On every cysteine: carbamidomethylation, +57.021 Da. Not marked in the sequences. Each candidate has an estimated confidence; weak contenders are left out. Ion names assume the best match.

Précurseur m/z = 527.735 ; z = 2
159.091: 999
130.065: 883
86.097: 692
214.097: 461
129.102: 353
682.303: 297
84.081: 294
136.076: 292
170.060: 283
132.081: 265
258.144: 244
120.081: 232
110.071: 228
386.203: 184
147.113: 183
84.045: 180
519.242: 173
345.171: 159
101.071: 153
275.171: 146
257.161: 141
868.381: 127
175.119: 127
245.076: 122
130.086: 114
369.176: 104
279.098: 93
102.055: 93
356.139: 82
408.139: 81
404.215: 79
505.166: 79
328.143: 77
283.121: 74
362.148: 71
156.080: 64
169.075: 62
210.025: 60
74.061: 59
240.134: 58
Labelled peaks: [(147.113, "y1"), (275.171, "y2"), (404.215, "y3"), (519.242, "y4"), (682.303, "y5"), (868.381, "y6"), (129.102, "y1-H2O"), (130.086, "y1-NH3"), (257.161, "y2-H2O"), (258.144, "y2-NH3"), (386.203, "y3-H2O"), (345.171, "a2"), (408.139, "YDE internal"), (84.045, "imm E-H2O"), (84.081, "imm K-NH3"), (101.071, "imm Q"), (102.055, "imm E"), (136.076, "imm Y"), (159.091, "imm W")]
Leading candidate: WWYDEQK [confident, 99%]
Modified residues: none; Molecular formula: C51H63N11O14; Order not fixed by the main ion series: none

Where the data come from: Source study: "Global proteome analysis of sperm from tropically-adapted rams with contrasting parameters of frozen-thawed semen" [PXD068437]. The sample derives from Ovis aries. The peptides result from digestion with trypsin. Mass spectrometer: Q Exactive Plus.